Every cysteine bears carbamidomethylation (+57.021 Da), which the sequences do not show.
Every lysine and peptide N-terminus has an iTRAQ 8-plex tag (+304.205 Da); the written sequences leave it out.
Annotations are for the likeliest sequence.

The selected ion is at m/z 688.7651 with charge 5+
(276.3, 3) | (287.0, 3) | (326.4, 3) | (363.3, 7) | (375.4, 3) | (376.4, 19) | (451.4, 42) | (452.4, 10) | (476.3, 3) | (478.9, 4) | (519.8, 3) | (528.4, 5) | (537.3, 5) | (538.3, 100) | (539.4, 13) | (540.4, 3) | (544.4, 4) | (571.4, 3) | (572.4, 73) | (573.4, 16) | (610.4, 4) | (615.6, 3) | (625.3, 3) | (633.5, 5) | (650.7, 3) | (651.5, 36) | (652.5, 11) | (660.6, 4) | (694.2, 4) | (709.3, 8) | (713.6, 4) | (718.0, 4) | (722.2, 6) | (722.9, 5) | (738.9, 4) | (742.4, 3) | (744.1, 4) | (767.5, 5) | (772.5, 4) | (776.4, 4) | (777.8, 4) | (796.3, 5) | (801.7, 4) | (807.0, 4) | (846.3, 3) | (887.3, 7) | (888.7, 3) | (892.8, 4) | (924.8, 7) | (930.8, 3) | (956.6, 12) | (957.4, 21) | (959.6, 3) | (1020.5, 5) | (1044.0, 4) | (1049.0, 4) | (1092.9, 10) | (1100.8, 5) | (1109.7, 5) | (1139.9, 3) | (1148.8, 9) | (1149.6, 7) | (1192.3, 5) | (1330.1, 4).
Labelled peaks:
* 451.4 = y1
* 538.3 = y2
* 651.5 = y3
* 376.4 = b1
* 572.4 = b3
* 956.6 = b7
* 633.5 = y3-18
* 1109.7 = y7-17
* 1092.9 = b18-17^2
* 1148.8 = b19-18^2
* 544.4 = a3
* 452.4 = y1+i
* 539.4 = y2+i
* 573.4 = b3+i
* 652.5 = y3+i
Sequences that fit:
  APVPTGEVYFADSFDRGSLSGW[Dioxidation]ILSK, 0.30
Neutral mass: 3438.789 Da

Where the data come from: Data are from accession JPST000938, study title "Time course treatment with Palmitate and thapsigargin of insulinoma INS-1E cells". Sample organism: Rattus rattus. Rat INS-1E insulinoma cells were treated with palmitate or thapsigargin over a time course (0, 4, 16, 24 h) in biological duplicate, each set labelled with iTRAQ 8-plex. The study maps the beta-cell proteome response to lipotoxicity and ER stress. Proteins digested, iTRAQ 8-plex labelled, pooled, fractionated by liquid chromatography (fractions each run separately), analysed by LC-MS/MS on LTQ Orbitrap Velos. Proteins were digested with trypsin. Mass spectrometer: LTQ Orbitrap Velos. Fragmentation method: CID. Fragment m/z values are accurate only to about 0.5.